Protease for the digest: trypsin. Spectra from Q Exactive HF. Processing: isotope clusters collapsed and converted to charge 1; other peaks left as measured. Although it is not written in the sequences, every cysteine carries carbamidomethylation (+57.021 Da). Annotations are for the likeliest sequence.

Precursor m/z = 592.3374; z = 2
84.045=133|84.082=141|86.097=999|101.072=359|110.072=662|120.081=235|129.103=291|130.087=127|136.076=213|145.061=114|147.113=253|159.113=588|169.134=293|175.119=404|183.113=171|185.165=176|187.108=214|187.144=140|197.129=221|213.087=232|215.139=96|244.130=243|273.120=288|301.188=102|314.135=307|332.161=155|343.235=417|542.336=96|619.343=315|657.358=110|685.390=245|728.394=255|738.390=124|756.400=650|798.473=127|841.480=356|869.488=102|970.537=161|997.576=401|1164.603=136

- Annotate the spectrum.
  y1 +K 147.11
y3 +GP 301.19
y5 +LQ 542.34
y6 +D 657.36
y7 +A 728.39
y8 +L 841.48
y10 +GV 997.58
b2 +SV 187.11
b3 +G 244.13
y1-H2O 129.10
y1-NH3 130.09
a2 159.11
immonium Q-NH3 84.05
immonium K-NH3 84.08
immonium L/I 86.10
immonium Q 101.07

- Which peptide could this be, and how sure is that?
  SVGVLADLQGPK
Certainty: high